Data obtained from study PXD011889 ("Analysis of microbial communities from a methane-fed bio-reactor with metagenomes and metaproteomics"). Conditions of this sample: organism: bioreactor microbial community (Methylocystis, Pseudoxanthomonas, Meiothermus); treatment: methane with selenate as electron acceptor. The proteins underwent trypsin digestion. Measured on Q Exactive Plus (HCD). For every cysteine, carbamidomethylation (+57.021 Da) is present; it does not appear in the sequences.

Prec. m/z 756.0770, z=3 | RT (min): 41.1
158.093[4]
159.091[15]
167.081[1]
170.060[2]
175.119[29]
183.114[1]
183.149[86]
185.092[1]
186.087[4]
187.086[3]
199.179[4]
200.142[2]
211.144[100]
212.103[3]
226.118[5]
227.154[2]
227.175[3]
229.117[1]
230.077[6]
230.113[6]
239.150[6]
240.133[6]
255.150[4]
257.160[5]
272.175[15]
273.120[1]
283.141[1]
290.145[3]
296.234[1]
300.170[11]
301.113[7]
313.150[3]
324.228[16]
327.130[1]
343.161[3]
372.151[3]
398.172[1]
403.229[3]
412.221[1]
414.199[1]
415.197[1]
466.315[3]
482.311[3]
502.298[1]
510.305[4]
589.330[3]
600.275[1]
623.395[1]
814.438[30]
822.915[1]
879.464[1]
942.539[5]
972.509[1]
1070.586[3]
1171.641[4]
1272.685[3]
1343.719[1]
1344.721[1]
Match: PLIWLDNAATTQKPQSVIDR - very high
Calculated monoisotopic mass: 2265.2117 Da
Precursor error: -1.1 ppm
Matched intensity: 91%
Cleavages seen: 15 of 19
Source protein: Cysteine desulfurase (LMG27198_24450, A0A9W6GV16)
Protein positions: 369-388
Order taken from the database: P1-L2, D6-A8, P14-Q15
Identified fragments: y_1-NH3 at 158.093, imm(W) at 159.091, y_1 at 175.119, a_2 at 183.149, int NA at 186.087, int LI-CO at 199.179, b_2 at 211.144, int TQ-H2O at 212.103, int PQ at 226.118, int LI at 227.175, int LD at 229.117, int DN at 230.077, int TQ at 230.113, int QK at 257.160, int IW-CO at 272.175, y_2-NH3 at 273.120, y_2 at 290.145, a_3 at 296.234, int IW at 300.170, int DNA at 301.113, int PQS at 313.150, b_3 at 324.228, int LDN at 343.161, int DNAA at 372.151, y_3 at 403.229, int PQSV at 412.221, int LDNA at 414.199, int WLD at 415.197, a_4 at 482.311, y_4 at 502.298, b_4 at 510.305, y_5 at 589.330, b_5 at 623.395, y_7 at 814.438, y_8 at 942.539, y_9 at 1070.586, y_10 at 1171.641, y_11 at 1272.685, y_12 at 1343.719, y_12 iso1 at 1344.721